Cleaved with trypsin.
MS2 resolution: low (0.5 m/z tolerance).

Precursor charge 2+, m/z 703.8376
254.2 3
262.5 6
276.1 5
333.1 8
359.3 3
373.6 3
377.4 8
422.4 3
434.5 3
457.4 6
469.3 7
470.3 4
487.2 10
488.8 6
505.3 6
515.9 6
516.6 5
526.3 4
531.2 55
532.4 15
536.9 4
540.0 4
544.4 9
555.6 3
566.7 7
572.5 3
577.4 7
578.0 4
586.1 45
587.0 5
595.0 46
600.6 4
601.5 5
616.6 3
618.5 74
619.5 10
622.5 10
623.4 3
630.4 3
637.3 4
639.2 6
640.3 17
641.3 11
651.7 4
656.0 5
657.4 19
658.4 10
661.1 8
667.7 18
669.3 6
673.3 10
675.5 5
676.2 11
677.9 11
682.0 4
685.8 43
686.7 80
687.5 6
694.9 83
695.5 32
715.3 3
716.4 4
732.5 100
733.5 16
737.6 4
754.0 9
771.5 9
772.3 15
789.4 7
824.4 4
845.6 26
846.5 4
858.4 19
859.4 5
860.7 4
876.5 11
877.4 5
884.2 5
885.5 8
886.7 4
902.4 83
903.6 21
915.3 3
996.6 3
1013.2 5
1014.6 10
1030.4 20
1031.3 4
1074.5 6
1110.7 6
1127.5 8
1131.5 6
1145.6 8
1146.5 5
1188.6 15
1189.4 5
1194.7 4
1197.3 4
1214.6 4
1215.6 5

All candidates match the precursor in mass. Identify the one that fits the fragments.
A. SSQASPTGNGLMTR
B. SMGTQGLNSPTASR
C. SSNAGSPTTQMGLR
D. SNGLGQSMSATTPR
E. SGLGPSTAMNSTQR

B - SMGTQGLNSPTASR. Matched b and y ions stand at 5 for A, 22 for B, 3 for C, 1 for D and 1 for E.

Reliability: 99%
Fragment matches: 732.5 (y7) | 902.4 (y9) | 694.9 (p-18^2) | 618.5 (y6) | 531.2 (y5) | 595.0 (y12^2) | 845.6 (y8) | 903.6 (y9 iso1) | 1030.4 (y10) | 858.4 (b9-18) | 657.4 (b7-18) | 733.5 (y7 iso1) | 1188.6 (y12) | 532.4 (y5 iso1) | 772.3 (b8-17) | 876.5 (b9) | 487.2 (b5-18) | 619.5 (y6 iso1) | 771.5 (b8-18) | 544.4 (b6-18) | 1127.5 (b12-18) | 1145.6 (b12) | 885.5 (y9-17) | 789.4 (b8) | 1074.5 (b11) | 505.3 (b5) | 1215.6 (b13-17) | 1146.5 (b12 iso1) | 675.5 (b7) | 1189.4 (y12 iso1) | 877.4 (b9 iso1) | 276.1 (b3) | 1214.6 (b13-18) | 846.5 (y8 iso1) | 1031.3 (y10 iso1) | 434.5 (y4) | 359.3 (b4-18)